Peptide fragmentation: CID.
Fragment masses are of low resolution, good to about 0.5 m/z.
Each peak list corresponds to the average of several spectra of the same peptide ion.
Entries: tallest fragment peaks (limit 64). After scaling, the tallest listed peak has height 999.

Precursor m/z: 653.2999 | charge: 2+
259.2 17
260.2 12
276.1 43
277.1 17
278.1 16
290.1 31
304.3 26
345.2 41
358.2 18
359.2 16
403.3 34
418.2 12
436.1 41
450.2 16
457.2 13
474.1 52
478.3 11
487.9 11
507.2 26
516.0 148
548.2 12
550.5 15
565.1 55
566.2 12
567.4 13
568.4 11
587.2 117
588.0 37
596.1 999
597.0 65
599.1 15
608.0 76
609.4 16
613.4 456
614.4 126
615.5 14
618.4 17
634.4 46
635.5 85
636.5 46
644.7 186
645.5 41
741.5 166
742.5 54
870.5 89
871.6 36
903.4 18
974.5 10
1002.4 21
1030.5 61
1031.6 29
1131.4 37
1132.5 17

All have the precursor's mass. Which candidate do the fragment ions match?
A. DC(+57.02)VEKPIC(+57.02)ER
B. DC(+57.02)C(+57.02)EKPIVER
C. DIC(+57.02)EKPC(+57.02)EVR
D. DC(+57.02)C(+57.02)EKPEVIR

The answer is B, DC(+57.02)C(+57.02)EKPIVER.

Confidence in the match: very strong
Fragment ions: y2 304.3, y3 403.3, y5 613.4, y6 741.5, y7 870.5, y8 1030.5, y8++ 516.0, y9++ 596.1, b2 276.1, b3 436.1, b4 565.1, b7 903.4, b8 1002.4, b9 1131.4, y9-H2O++ or y9-NH3++ 587.2, b4 iso1 566.2, y5 iso1 614.4, y6 iso1 742.5, y7 iso1 871.6, y8 iso1 1031.6, b9 iso1 1132.5